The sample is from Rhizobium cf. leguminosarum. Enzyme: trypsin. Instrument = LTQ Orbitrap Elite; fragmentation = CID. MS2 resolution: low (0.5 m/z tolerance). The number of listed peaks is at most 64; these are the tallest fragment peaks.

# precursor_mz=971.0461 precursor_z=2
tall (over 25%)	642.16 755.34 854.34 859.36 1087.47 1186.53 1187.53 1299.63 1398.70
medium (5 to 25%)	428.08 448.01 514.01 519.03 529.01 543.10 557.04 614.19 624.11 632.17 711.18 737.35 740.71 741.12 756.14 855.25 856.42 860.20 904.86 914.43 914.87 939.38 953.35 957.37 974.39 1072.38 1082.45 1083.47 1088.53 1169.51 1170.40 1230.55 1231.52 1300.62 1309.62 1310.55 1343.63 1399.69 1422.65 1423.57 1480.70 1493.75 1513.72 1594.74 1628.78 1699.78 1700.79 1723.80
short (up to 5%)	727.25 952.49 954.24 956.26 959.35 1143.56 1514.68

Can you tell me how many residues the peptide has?
Its length is 18 residues.

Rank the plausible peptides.
IKADDVIVIDNLIATEAK
Confidence in the match: near certain, 99%
Competing matches: none in contention

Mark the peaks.
- 448.01: y4
- 519.03: y5 +A
- 632.17: y6 +I
- 859.36: y8 +NL
- 974.39: y9 +D
- 1087.47: y10 +I
- 1186.53: y11 +V
- 1299.63: y12 +I
- 1398.70: y13 +V
- 1513.72: y14 +D
- 1628.78: y15 +D
- 1699.78: y16 +A
- 914.43: y17(2+) +K
- 428.08: b4
- 543.10: b5 +D
- 642.16: b6 +V
- 755.34: b7 +I
- 854.34: b8 +V
- 1082.45: b10 +ID
- 1309.62: b12 +NL
- 1422.65: b13 +I
- 1493.75: b14 +A
- 1594.74: b15 +T
- 1723.80: b16 +E
- 957.37: y9-NH3
- 1169.51: y11-NH3
- 624.11: b6-H2O
- 737.35: b7-H2O
- 939.38: a9
- 756.14: b7 iso1
- 855.25: b8 iso1
- 860.20: y8 iso1
- 1083.47: b10 iso1
- 1088.53: y10 iso1
- 1187.53: y11 iso1
- 1300.62: y12 iso1
- 1310.55: b12 iso1
- 1399.69: y13 iso1
- 1423.57: b13 iso1
- 1514.68: y14 iso1
- 1700.79: y16 iso1

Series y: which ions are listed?
y4, y5, y6, y8, y9, y10, y11, y12, y13, y14, y15, y16 and y17.

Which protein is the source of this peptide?
Large ribosomal subunit protein uL4 (rplD, A0A7Y2RBD7, Rhizobium laguerreae), residues 117 to 134.